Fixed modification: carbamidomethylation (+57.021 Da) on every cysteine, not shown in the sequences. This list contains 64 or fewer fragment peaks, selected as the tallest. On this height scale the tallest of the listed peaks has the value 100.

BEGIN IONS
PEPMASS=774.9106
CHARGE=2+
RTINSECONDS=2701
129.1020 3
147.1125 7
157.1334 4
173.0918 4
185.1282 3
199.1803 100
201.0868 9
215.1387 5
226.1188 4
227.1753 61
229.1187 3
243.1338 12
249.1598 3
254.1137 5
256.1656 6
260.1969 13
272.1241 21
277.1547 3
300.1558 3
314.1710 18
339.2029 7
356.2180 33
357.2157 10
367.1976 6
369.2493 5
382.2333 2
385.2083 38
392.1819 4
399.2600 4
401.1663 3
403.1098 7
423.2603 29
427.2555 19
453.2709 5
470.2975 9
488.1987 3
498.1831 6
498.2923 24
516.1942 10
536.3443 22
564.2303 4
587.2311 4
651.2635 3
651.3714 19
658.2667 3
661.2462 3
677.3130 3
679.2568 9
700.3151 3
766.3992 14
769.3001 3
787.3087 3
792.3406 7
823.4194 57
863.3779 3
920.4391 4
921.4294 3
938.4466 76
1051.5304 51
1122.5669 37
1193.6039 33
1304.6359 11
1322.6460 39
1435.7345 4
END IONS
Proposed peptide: IIEAAIDGN(+0.98)DIYLK - 0.50 or IIEAALDGN(+0.98)DIYLK - 0.50
I/L variants: identical fragment masses.
Observed mass: 1547.807 Da
Annotated peaks for the first candidate:
129.10  y1-H2O
147.11  y1
157.13  int AI-CO
173.09  int EA-CO
185.13  int AI
199.18  a2
201.09  int EA
215.14  int IE-CO
227.18  b2
229.12  int ID
243.13  int IE
249.16  int IY-CO
254.11  int EAA-H2O
256.17  int AAI
260.20  y2
272.12  int EAA
277.15  int IY
300.16  int AID
314.17  int IEA
356.22  b3
385.21  int IEAA
392.18  int DIY
399.26  a4
401.17  int IDGN(+0.98)
403.11  int DGN(+0.98)D
423.26  y3
427.26  b4
470.30  a5
498.29  b5
536.34  y4
651.37  y5
766.40  y6
823.42  y7
920.44  y8-H2O
938.45  y8
1051.53  y9
1122.57  y10
1193.60  y11
1304.64  y12-H2O
1322.65  y12
1435.73  y13

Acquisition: The sample material stems from Prevotella intermedia ATCC 25611 = DSM 20706. Sample conditions: strain: ATCC 25611. Proteins were digested with trypsin. Acquisition was done on Orbitrap Fusion Lumos.